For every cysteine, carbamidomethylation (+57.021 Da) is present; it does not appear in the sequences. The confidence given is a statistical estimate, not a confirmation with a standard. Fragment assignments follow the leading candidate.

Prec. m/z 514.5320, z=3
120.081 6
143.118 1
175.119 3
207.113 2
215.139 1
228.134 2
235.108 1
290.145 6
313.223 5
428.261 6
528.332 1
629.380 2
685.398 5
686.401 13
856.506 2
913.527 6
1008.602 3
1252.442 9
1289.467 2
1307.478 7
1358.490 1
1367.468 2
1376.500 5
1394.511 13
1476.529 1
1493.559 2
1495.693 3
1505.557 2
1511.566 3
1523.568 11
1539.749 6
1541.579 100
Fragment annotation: 120.081 is imm(F), 175.119 is y1, 207.113 is a2, 235.108 is b2, 290.145 is y2, 1252.442 is b12, 1289.467 is y12-18, 1307.478 is y12, 1367.468 is b13, 1376.500 is y13-18, 1394.511 is y13, 1541.579 is parent
Leading candidate: FSSQEAASSFGDDR with a calcium ion in place of two protons (+37.947 Da); the site is not settled - 25%
Neutral mass: 1540.574 Da

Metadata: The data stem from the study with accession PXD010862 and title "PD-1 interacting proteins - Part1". Organism: Mus musculus. Sample conditions: material: CD4+ effector T cells; extract: Strep-Tactin affinity purification of PD-1 complexes. The digesting enzyme was trypsin. The spectra were recorded on Orbitrap Fusion Lumos. Fragment m/z values are singly charged equivalents where a charge could be assigned, and as recorded otherwise.